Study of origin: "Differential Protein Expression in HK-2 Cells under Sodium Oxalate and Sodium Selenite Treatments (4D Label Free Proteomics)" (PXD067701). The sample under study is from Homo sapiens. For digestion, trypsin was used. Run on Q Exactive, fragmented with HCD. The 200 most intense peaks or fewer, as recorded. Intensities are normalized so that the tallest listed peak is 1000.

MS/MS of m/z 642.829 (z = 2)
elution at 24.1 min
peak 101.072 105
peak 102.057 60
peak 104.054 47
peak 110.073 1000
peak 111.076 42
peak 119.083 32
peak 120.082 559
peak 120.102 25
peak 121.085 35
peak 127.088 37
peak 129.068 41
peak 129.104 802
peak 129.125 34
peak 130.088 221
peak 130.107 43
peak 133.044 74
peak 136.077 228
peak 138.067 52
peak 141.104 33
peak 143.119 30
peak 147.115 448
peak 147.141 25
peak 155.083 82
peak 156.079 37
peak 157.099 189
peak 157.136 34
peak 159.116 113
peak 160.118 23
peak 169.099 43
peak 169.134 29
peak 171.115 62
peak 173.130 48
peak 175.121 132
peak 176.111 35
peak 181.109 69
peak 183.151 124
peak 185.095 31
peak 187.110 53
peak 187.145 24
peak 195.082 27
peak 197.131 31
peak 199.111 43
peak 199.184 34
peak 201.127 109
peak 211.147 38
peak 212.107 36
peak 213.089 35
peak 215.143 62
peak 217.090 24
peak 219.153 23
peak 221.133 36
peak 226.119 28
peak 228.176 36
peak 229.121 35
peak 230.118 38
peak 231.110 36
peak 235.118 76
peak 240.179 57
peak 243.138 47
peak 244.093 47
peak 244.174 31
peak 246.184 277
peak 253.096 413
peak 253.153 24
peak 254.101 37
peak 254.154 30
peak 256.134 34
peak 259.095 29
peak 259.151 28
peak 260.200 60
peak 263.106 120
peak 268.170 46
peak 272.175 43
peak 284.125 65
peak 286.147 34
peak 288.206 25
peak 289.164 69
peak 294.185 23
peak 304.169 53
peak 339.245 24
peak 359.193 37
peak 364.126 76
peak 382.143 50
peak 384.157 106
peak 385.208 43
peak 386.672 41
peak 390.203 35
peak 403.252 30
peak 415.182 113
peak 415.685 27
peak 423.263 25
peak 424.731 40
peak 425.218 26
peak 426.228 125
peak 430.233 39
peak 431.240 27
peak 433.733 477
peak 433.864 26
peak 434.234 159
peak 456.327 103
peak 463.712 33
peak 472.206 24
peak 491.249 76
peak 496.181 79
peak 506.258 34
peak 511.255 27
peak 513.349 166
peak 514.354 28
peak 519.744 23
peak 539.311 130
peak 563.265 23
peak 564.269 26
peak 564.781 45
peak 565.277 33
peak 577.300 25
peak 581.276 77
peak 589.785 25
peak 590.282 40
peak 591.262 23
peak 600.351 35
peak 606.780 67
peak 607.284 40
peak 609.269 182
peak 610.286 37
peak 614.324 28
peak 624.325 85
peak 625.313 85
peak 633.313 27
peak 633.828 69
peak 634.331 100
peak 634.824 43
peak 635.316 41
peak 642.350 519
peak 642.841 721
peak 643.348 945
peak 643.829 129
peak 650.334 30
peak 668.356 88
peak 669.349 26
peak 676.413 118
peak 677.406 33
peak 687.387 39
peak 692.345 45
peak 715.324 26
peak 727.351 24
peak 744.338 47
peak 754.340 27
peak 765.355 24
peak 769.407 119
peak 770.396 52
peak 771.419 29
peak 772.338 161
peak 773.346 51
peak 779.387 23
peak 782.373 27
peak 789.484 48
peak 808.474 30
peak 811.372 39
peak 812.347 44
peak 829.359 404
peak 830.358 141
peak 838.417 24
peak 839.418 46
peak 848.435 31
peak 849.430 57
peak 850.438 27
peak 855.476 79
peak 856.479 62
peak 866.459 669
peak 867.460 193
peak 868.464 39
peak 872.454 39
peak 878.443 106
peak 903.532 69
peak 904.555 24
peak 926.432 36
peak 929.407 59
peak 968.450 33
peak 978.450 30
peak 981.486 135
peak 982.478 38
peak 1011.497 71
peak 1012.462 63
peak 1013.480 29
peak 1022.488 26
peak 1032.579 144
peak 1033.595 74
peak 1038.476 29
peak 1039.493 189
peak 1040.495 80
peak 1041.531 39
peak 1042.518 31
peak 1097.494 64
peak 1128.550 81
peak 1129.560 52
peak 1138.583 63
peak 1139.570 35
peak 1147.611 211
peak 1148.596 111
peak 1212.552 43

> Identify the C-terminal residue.
Residue: arginine (R).

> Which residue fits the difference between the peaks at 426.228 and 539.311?
The peaks are 113.083 apart, matching leucine or isoleucine (L/I) with residue mass 113.084.

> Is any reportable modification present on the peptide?
The answer is no.

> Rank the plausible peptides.
  GVFDPTEIHNR (99%)

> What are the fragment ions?
110.073 imm(H), 129.104 a2, 866.459 y7, 120.082 imm(F), 433.733 y7^2+, 867.460 y7 M+1, 157.099 b2, 434.234 y7^2+ M+1, 981.486 y8, 175.121 y1, 539.311 y4, 426.228 y3, 769.407 y6, 634.331 prec-H2O^2+ M+1, 668.356 y5, 1128.550 y9, 491.249 y8^2+, 633.828 prec-H2O^2+, 289.164 y2, 102.057 imm(E), 849.430 y7-NH3, 304.169 b3, 1129.560 y9 M+1, 564.781 y9^2+, 692.345 internal-PTEIHN, 385.208 y6^2+, 130.107 a2 M+1, 111.076 imm(H) M+1, 424.731 y7-H2O^2+, 868.464 y7 M+2, 121.085 imm(F) M+1, 850.438 y7-NH3 M+1, 425.218 y7-NH3^2+

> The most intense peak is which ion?
That's imm(H) at m/z 110.073, in other words the immonium ion of histidine.

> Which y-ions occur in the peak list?
y1, y2, y3, y4, y5, y6, y7, y8 and y9.

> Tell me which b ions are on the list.
b2 and b3.

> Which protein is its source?
Protein cornichon homolog 4 (CNIH4, Q9P003), residues 94 to 104.